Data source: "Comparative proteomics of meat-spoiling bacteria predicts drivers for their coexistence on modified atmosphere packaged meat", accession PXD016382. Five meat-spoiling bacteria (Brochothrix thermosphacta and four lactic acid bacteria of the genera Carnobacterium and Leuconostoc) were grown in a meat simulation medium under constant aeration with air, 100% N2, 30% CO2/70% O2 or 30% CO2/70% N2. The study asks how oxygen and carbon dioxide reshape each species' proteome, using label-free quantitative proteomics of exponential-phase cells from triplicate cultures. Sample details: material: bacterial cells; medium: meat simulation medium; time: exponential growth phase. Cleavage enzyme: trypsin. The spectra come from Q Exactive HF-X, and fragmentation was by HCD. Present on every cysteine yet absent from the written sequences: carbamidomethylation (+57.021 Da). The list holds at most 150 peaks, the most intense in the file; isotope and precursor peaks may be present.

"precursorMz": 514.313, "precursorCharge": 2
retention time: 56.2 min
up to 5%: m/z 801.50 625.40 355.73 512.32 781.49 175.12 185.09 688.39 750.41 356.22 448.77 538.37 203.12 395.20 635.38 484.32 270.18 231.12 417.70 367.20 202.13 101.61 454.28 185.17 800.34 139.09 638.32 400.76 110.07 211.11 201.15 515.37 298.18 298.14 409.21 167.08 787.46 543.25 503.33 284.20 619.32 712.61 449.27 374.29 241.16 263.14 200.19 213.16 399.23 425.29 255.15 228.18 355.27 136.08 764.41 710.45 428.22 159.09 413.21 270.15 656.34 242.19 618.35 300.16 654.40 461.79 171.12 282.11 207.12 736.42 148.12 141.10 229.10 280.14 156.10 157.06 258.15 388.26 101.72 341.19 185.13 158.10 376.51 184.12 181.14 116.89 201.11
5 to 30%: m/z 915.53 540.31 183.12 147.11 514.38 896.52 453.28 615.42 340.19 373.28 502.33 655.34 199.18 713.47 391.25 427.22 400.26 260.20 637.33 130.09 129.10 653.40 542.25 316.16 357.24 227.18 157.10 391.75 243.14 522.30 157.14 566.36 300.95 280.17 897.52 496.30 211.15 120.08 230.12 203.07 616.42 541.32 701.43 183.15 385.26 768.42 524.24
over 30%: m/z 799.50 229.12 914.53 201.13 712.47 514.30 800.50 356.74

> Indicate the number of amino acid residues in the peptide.
The peptide has 9 residues.

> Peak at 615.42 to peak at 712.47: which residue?
Gap 97.05: proline (P), residue mass 97.05.

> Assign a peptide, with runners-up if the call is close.
IDSPLELIK (prob. 99%)

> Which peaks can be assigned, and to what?
ion	m/z
y1	147.11
y2	260.20
y3	373.28
y4	502.33
y5	615.42
y6	712.47
y6++	356.74
y7	799.50
y7++	400.26
y8	914.53
b2	229.12
b3	316.16
b4	413.21
b6	655.34
b7	768.42
y1-H2O	129.10
y1-NH3	130.09
y2-H2O	242.19
y3-H2O	355.27
y4-H2O	484.32
y7-H2O	781.49
y7-H2O++	391.25
y8-H2O	896.52
y8-H2O++	448.77
b2-H2O	211.11
b3-H2O	298.14
b4-H2O	395.20
b6-H2O	637.33
b7-H2O	750.41
a2	201.13
internal SP-CO	157.10
internal SP-H2O	167.08
internal PL-CO	183.15
internal SP	185.09
internal LI-CO	199.18
internal DS	203.07
internal PL	211.15
internal LI	227.18
internal LE	243.14
internal SPL-H2O	280.17
internal SPL	298.18
internal PLE	340.19
internal LEL	356.22
internal SPLE	427.22
internal PLEL	453.28
internal PLELI	566.36
y1 M+1	148.12
internal SP-CO M+1	158.10
internal LI-CO M+1	200.19
a2 M+1	202.13
internal LI M+1	228.18
b2 M+1	230.12
internal PLE M+1	341.19
y6++ M+1	357.24
y3 M+1	374.29
y7-H2O++ M+1	391.75
y7++ M+1	400.76
internal SPLE M+1	428.22
y8-H2O++ M+1	449.27
internal PLEL M+1	454.28
y4 M+1	503.33
y5 M+1	616.42
b6 M+1	656.34
y6 M+1	713.47
y7 M+1	800.50
y7 M+2	801.50
y8-H2O M+1	897.52
y8 M+1	915.53

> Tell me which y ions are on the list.
y1, y2, y3, y4, y5, y6, y7 and y8.